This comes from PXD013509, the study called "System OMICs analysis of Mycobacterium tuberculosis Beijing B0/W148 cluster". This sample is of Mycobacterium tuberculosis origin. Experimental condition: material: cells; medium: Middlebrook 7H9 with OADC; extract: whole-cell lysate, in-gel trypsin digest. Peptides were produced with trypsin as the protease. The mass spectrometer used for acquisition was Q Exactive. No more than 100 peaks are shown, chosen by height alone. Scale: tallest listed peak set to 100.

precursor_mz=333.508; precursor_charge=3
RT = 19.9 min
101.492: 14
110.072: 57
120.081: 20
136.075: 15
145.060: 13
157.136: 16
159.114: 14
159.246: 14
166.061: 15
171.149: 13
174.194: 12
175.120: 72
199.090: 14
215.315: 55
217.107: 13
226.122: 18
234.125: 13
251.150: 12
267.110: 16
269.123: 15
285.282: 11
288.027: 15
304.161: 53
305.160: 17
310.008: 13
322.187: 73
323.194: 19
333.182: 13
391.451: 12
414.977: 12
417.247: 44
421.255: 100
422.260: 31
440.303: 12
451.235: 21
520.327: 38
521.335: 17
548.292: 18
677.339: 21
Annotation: 110.072 -> imm H, 157.136 -> a2, 175.120 -> y1, 226.122 -> b4^2, 251.150 -> int LH, 267.110 -> int HE, 304.161 -> y2, 322.187 -> b3, 417.247 -> y3, 451.235 -> b4, 548.292 -> y4, 677.339 -> y5
Best hit: ALHEMLER
Reliability: 99%
Matched intensity: 43% | Backbone bonds with an ion: 5 of 7 | Protein match: Adenylate kinase (adk, P9WKF5) | Position in protein: 95-102 | Order not fixed by the main ion series: A1-H3